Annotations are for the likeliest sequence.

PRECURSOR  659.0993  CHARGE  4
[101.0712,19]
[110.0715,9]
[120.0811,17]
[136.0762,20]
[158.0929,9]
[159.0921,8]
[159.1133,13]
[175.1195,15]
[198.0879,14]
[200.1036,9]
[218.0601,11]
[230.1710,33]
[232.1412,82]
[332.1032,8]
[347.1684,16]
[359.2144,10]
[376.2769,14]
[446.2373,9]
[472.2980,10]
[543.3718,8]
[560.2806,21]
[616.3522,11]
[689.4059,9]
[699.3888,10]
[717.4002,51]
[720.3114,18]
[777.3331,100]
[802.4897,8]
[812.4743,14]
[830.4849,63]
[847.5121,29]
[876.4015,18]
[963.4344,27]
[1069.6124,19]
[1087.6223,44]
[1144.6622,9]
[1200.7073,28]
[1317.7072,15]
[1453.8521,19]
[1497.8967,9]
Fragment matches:
777.3331  y7
232.1412  y2
1087.6223  b8
230.1710  tag ion
1200.7073  b9
963.4344  y9
560.2806  y5
1069.6124  b8-H2O
1453.8521  b12-H2O
101.0712  Imm-Q
720.3114  y6
876.4015  y8
347.1684  y3
175.1195  y1
218.0601  internal GC[Carbamidomethyl]
200.1036  internal AQ
158.0929  y1-NH3
446.2373  y4
332.1032  internal GC[Carbamidomethyl]N
Interpretation: ELSGTIK[TMT6plex]EILGTAQSVGC[Carbamidomethyl]NVDGR
Est. probability: 99%
Mods: a TMT 6/10/11-plex tag on K7 and carbamidomethylation on C18 | Theoretical neutral mass: 2632.3693 Da | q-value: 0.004 | From protein: Large ribosomal subunit protein uL11 (RPL12, P30050) | Residues: 124-146 | Organism: Homo sapiens

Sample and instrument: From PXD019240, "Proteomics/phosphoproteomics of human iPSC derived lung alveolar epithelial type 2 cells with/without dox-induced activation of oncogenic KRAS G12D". Source species: Homo sapiens. The digest was prepared with trypsin. The data come from Q Exactive HF-X. Peaks come from MaxQuant's processed lists, in which most multiply charged fragments are given as 1+.